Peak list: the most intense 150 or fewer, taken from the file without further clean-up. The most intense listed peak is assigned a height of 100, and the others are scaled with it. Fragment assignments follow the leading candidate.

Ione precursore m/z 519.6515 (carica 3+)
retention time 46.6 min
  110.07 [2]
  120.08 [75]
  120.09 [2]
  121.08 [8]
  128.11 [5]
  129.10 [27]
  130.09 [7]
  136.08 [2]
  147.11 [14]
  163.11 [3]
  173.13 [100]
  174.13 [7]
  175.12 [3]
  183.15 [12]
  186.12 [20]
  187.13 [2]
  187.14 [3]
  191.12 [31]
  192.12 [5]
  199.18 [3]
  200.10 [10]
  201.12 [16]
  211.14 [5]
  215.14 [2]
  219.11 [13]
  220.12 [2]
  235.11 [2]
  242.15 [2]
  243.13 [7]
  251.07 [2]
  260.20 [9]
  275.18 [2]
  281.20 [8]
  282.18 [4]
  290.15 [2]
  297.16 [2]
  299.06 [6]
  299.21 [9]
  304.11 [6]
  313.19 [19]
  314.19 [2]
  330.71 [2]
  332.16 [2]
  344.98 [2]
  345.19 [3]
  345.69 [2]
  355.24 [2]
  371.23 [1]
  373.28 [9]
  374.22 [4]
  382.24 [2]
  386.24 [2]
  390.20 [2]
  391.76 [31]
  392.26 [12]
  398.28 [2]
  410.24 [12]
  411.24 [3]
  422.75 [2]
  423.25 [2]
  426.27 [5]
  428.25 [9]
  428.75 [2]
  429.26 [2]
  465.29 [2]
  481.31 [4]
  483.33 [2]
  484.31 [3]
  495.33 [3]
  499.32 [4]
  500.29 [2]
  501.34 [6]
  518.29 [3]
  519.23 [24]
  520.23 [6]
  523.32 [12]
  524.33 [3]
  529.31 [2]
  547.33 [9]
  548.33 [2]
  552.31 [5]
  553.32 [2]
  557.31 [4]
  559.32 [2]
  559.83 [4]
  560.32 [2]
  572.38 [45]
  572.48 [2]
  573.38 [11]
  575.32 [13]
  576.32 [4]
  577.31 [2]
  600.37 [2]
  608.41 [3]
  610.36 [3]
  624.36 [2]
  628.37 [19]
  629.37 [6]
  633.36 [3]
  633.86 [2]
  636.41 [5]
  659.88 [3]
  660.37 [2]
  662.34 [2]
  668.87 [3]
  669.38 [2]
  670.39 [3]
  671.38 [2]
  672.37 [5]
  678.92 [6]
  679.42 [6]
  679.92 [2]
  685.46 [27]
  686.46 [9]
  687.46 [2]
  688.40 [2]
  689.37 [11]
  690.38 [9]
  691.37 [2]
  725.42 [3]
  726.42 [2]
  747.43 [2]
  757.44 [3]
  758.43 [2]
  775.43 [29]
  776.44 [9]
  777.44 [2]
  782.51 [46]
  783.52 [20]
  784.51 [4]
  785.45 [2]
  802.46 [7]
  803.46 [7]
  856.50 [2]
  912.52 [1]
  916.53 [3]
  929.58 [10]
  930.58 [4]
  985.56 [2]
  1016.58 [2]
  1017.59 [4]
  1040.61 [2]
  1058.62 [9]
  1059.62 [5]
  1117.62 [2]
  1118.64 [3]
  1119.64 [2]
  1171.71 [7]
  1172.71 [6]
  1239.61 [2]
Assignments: 173.13 (a2) | 120.08 (imm F) | 782.51 (y7) | 572.38 (y5) | 391.76 (y7(2+)) | 775.43 (b7) | 129.10 (y1-H2O) | 685.46 (y6) | 783.52 (y7 13C) | 186.12 (internal-GK) | 628.37 (b6) | 313.19 (internal-LAQ) | 201.12 (b2) | 147.11 (y1) | 183.15 (internal-PL-CO) | 523.32 (internal-PLAQL) | 410.24 (internal-PLAQ) | 392.26 (y7(2+) 13C) | 573.38 (y5 13C) | 929.58 (y8) | 200.10 (internal-AQ) | 776.44 (b7 13C) | 428.25 (internal-GKLE) | 260.20 (y2) | 686.46 (y6 13C) | 373.28 (y3) | 299.21 (internal-IGK) | 1058.62 (y9) | 121.08 (imm F 13C) | 174.13 (a2 13C) | 130.09 (y1-NH3) | 1171.71 (y10) | 243.13 (internal-LE) | 678.92 (y12(2+)) | 1172.71 (y10 13C) | 629.37 (b6 13C) | 501.34 (y4) | 679.42 (y12(2+) 13C) | 211.14 (internal-PL) | 1059.62 (y9 13C) | 636.41 (internal-PLAQLL) | 426.27 (internal-LAQL) | 499.32 (b5) | 481.31 (b5-H2O) | 930.58 (y8 13C) | 282.18 (internal-PLA) | 484.31 (y4-NH3) | 524.33 (internal-PLAQL 13C) | 518.29 (internal-KLEF) | 187.14 (y3(2+)) | 610.36 (b6-H2O) | 411.24 (internal-PLAQ 13C) | 390.20 (internal-LEF) | 1040.61 (y9-H2O) | 679.92 (y12(2+) 13C2) | 777.44 (b7 13C2) | 386.24 (b4) | 600.37 (a6) | 242.15 (internal-QL) | 314.19 (internal-LAQ 13C) | 215.14 (internal-LE-CO) | 687.46 (y6 13C2) | 483.33 (y4-H2O) | 187.13 (internal-GK 13C) | 355.24 (internal-QLL) | 465.29 (y8(2+)) | 371.23 (internal-KLE)
Match: SIGKLEFPLAQLLK
ID confidence: very high
Chemical formula: C74H125N17O19; Theoretical neutral mass: 1555.9338 Da; Precursor mass error: -0.7 ppm; Explained intensity: 71%; Bonds covered: 11 of 13; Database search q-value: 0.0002

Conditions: The sample was taken from Pocillopora acuta. Experimental condition: material: whole larvae (pool of 10); time: stage 4 settler. Digested with trypsin. Peptides were fragmented with HCD and the spectra were recorded on Q Exactive HF.